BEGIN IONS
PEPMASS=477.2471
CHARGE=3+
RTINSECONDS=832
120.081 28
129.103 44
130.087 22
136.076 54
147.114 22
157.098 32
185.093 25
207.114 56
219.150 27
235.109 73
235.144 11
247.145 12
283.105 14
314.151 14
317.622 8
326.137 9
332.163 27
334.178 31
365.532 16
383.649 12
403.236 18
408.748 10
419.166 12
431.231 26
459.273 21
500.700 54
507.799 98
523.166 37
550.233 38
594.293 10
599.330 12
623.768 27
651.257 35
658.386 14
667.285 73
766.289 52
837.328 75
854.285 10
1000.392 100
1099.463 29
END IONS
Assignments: 408.748: y7^2 | 459.273: y8^2 +T | 507.799: y9^2 +P | 283.105: b3-H2O | 120.081: Imm-F
Rank 1: EGNDPTFGARPLR 90%
PTMs: none | Calculated mass: 1428.7110 Da | Precursor mass error: +5.9 ppm | Intensity explained: 13% | Bond coverage: 3 of 12 | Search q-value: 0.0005 | From protein: ATP-dependent Clp protease ATP-binding subunit signature (DEACI_0692, A0A8S0VVS2) | Residues: 763-775 | Neutral mass: 1428.719 Da

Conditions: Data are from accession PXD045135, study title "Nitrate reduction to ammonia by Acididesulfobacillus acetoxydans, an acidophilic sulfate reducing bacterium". Taxonomy: Acididesulfobacillus acetoxydans. Experimental condition: strain: DSM 29876; material: cells; medium: anoxic basal medium with glycerol and yeast extract; time: mid-exponential phase; treatment: nitrate as electron acceptor (20 mM nitrate). Proteins were digested with trypsin. The peptide ions were fragmented by HCD; the mass spectrometer was Orbitrap Exploris 480.